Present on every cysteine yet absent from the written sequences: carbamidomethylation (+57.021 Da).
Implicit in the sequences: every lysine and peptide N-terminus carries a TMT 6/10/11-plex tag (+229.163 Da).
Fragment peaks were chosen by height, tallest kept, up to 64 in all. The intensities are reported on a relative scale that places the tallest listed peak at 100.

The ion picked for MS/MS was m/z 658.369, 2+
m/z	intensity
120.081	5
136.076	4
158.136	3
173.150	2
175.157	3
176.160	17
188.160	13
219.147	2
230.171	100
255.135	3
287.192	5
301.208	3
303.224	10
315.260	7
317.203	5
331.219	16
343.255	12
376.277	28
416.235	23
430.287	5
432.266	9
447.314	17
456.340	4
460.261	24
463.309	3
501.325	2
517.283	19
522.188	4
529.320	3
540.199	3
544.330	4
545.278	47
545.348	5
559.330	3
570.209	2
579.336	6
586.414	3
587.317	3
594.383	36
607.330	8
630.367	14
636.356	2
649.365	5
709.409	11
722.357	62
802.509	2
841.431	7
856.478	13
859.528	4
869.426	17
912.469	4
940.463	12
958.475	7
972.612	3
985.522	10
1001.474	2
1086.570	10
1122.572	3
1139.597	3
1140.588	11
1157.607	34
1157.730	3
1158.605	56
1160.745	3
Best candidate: TEFDFAK
Confidence: 0.99
Other contenders: none in contention
Modified residues: only the fixed ones; Intensity explained: 53%; Bond coverage: 6 of 6; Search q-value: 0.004; Neutral mass: 1314.723 Da; Cleavage: one end was not made by the enzyme
Annotated peaks: intact tag at 230.171; b4+ at 722.357; y3+ at 594.383; y1+ at 376.277; b2+ at 460.261; b5+ at 869.426; y2+ at 447.314; b1+ at 331.219; y5+ at 856.478; b6+ at 940.463; y4+ at 709.409; a1+ at 303.224; y6+ at 985.522; a2+ at 432.266; b3+ at 607.330; a5+ at 841.431; a3+ at 579.336; y2-NH3+ at 430.287; parent-H2O++ at 649.365; Imm-F at 120.081; a6+ at 912.469

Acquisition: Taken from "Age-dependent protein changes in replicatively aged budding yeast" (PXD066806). Sample origin: Saccharomyces cerevisiae. The sample: strain: BY4743 (diploid); material: isolated nuclei. Protein digestion was performed with trypsin. Acquired on Q Exactive.